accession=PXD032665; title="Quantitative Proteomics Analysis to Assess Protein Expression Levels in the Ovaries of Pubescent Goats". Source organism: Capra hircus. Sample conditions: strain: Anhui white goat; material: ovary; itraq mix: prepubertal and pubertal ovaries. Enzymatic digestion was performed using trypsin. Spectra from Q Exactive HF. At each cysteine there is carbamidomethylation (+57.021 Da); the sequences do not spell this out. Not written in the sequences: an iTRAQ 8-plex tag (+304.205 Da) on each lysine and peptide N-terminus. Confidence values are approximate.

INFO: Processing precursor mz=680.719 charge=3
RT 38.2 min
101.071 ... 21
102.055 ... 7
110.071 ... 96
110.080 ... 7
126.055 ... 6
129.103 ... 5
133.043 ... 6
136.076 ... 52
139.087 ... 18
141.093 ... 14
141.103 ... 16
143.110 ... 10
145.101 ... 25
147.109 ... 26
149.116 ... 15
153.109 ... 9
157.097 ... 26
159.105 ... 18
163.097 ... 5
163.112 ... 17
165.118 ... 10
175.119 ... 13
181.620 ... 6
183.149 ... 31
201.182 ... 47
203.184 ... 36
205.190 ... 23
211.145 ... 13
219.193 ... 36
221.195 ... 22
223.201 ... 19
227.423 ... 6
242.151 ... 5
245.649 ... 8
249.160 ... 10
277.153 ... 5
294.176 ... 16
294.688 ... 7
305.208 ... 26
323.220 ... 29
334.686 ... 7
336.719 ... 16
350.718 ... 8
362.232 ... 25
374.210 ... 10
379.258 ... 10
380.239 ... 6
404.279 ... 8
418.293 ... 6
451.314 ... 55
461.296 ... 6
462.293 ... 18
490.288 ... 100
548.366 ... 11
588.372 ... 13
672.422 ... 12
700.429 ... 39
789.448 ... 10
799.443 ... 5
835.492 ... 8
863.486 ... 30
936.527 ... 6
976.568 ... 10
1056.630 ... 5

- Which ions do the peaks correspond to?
  y1 = 451.314; y2 = 588.372; y2++ = 294.688; y4 = 789.448; b1 = 362.232; b2 = 490.288; b4 = 700.429; b5 = 863.486; b6 = 976.568; a2 = 462.293; a5 = 835.492; imm Q = 101.071; imm H = 110.071; imm Y = 136.076; whole tag = 305.208

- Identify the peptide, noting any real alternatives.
  GQPIYIQFSNHK 99%

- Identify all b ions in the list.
  b1, b2, b4, b5 and b6.

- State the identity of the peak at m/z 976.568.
  What appears at m/z 976.568 is b6, namely the first 6 residues (GQPIYI), charge 1+.

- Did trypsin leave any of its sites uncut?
  None were missed.